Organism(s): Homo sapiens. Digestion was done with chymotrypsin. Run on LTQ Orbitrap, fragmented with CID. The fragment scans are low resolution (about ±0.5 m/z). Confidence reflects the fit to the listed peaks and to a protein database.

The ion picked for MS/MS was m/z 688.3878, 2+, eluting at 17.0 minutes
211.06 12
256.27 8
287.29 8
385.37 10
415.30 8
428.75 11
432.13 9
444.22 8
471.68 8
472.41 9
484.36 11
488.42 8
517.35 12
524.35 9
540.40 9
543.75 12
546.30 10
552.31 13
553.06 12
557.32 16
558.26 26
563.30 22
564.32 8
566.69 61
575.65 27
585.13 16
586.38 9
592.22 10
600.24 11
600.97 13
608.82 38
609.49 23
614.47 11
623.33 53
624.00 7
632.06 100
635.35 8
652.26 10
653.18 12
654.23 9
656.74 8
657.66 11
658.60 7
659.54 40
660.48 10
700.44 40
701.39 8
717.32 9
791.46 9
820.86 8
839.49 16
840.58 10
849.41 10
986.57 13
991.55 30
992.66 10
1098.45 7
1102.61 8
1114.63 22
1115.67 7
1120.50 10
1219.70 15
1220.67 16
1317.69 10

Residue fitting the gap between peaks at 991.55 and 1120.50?
Difference 128.95, in line with glutamate (E) (residue mass 129.04).

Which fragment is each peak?
791.46 -> y6, 991.55 -> y8, 1120.50 -> y9, 1219.70 -> y10, 256.27 -> b2, 385.37 -> b3, 700.44 -> b6, 566.69 -> b9(2+), 623.33 -> b10(2+), 1102.61 -> y9-H2O, 839.49 -> b7-NH3, 986.57 -> b8-NH3, 1114.63 -> b9-NH3, 701.39 -> b6 isotope, 840.58 -> b7-NH3 isotope, 992.66 -> y8 isotope, 1115.67 -> b9-NH3 isotope

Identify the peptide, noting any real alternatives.
* RVETVDRFQIL	firm, 99%

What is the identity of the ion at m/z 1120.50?
The annotation at m/z 1120.50 is y9, which stands for the last 9 residues (ETVDRFQIL), charge 1+.

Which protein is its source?
Complement C4-A (C4A, P0C0L4), residues 785 to 795; it is shared, with other genes numbering 1.

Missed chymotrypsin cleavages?
1; cleavage was missed after F8.